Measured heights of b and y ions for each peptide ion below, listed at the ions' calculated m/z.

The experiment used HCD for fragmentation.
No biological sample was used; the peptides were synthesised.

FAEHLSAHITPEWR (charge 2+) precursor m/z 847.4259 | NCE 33
1096.553 1000 y9
361.198 659 y2
938.484 520 y7
587.294 509 y4
485.214 477 b4
688.341 446 y5
1209.637 420 y10
598.298 371 b5
673.852 358 y11 2+
801.425 336 y6
1009.521 318 y8
175.119 245 y1
738.373 229 y12 2+
893.426 210 b8
756.367 155 b7
685.330 145 b6
1006.510 117 b9
219.113 116 b2
667.330 98 b12 2+
1107.558 71 b10
1346.696 67 y11
1333.654 58 b12
605.322 47 y10 2+
773.892 44 y13 2+
348.155 34 b3
548.780 25 y9 2+
490.241 21 y3
554.283 19 b10 2+
1475.739 17 y12
469.746 13 y7 2+
1519.733 9 b13
505.264 9 y8 2+

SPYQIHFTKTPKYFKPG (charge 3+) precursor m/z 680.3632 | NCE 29
173.092 1000 y2
933.999 321 b15 2+
782.438 215 y13 2+
725.896 209 y12 2+
927.999 203 y15 2+
418.737 194 y7 2+
185.092 188 b2
476.214 143 b4
869.951 142 b14 2+
602.311 130 b10 2+
836.466 126 y7
846.467 114 y14 2+
657.366 109 y11 2+
589.298 101 b5
611.319 91 y5
796.417 75 b13 2+
348.155 73 b3
469.261 68 y8 2+
1102.568 58 b9
301.187 54 y3
873.425 49 b7
937.514 48 y8
1203.616 41 b10
583.832 38 y10 2+

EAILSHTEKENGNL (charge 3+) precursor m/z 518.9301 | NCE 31
621.310 1000 y11 2+
564.768 845 y10 2+
132.102 474 y1
521.252 471 y9 2+
904.437 459 y8
677.852 455 y12 2+
201.087 357 b2
803.389 174 y7
713.370 163 y13 2+
674.347 121 y6
1128.528 75 y10
246.145 74 y2
314.171 49 b3
881.436 47 b8

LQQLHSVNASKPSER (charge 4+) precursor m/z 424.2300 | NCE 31
488.246 1000 y4
244.627 222 y4 2+
537.781 191 y10 2+
606.310 137 y11 2+
391.194 129 y3
242.150 106 b2
175.119 101 y1
404.542 98 y11 3+
703.373 98 y6
444.730 85 y8 2+
616.341 82 y5
662.852 53 y12 2+
888.453 52 y8
527.609 42 y14 3+
352.190 40 y6 2+
370.208 38 b3
387.709 37 y7 2+
494.265 33 y9 2+
774.410 27 y7
308.674 25 y5 2+
484.923 25 y13 3+
442.237 21 y12 3+
1074.554 19 y10
358.856 19 y10 3+
987.522 19 y9

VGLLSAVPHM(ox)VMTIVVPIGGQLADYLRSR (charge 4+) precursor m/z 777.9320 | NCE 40
723.397 1000 y13 2+
270.181 501 b3
618.328 270 y11 2+
694.399 266 y5
347.703 262 y5 2+
772.931 245 y14 2+
822.465 213 y15 2+
175.119 205 y1
1044.585 174 y19 2+
157.097 170 b2
995.051 149 y18 2+
929.531 147 y17 2+
674.870 118 y12 2+
879.007 106 y16 2+
1235.649 101 y11
1445.786 81 y13
1118.103 79 y20 2+
823.775 73 y22 3+
880.464 63 y7
791.424 62 y21 3+
541.334 62 b6
262.151 61 y2
809.426 46 y6
1289.692 46 b25 2+
383.265 45 b4
1235.159 42 y22 2+
589.817 42 y10 2+
561.307 35 y9 2+
1352.707 29 b13
1178.628 28 y10
1120.618 28 b11
640.403 24 b7
405.217 24 y6 2+
737.456 22 b8
909.488 22 y25 3+
626.333 21 b12 2+
470.297 21 b5
232.138 20 y5 3+
497.277 17 y8 2+

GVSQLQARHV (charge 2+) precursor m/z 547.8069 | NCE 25
469.762 1000 y8 2+
610.342 438 y5
489.267 348 b9 2+
723.426 314 y6
482.283 243 y4
938.517 206 y8
840.469 168 b8
157.097 154 b2
255.145 151 y2
411.246 120 y3
426.246 119 y7 2+
851.485 77 y7
485.272 75 b5
372.188 63 b4
519.296 62 y9 2+
244.129 57 b3
684.367 38 b7
420.738 28 b8 2+
613.330 28 b6
362.217 24 y6 2+
977.528 17 b9
118.086 5 y1

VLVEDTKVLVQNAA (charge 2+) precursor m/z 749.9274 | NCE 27
213.160 1000 b2
997.593 393 b9
884.509 334 b8
1096.661 327 b10
705.404 298 b13 2+
312.228 254 b3
403.194 246 y4
785.440 236 b7
275.135 229 y3
1187.627 218 y11
1286.695 217 y12
669.885 156 b12 2+
1224.720 134 b11
1058.584 132 y10
943.557 110 y9
612.864 98 b11 2+
502.262 93 y5
657.345 93 b6
161.092 85 y2
441.271 76 b4
556.298 63 b5
842.509 52 y8
548.834 50 b10 2+
615.346 37 y6
714.414 25 y7
1338.763 20 b12